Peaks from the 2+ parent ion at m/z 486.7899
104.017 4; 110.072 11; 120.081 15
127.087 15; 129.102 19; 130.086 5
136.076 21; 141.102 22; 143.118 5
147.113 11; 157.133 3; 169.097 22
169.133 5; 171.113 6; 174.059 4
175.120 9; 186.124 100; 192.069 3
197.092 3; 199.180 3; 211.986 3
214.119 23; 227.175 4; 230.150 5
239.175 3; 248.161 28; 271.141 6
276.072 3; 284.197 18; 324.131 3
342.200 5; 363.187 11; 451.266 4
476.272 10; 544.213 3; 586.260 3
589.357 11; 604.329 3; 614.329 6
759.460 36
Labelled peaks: 147.113 = y1 +K; 248.161 = y2 +T; 363.187 = y3 +D; 476.272 = y4 +L; 589.357 = y5 +L; 759.460 = y7 +GI; 214.119 = b2 +NV; 271.141 = b3 +G; 129.102 = y1-H2O; 130.086 = y1-NH3; 230.150 = y2-H2O; 197.092 = b2-NH3; 186.124 = a2; 143.118 = int. GI-CO; 171.113 = int. GI; 199.180 = int. IL-CO; 227.175 = int. IL; 284.197 = int. GIL
Match: NVGILLDTK (confidence 99%)
PTMs: none; Molecular formula: C43H77N11O14; Theoretical neutral mass: 971.5651 Da; Backbone bonds with an ion: 7 of 8; Protein match: Pyruvate kinase (pyk, P80885); Position in protein: 60-68; Protein's organism: Bacillus subtilis; Neutral mass: 971.565 Da; Order taken from the database: N1-V2

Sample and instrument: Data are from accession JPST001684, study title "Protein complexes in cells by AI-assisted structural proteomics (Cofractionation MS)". Species of origin: Bacillus subtilis subsp. subtilis str. 168. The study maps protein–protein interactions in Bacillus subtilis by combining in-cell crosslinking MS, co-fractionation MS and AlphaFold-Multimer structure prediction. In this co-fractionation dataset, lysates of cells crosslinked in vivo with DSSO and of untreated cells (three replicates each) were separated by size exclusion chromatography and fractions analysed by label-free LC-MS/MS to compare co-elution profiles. Sample details: strain: 168. Enzyme: trypsin. MS instrument: Q Exactive.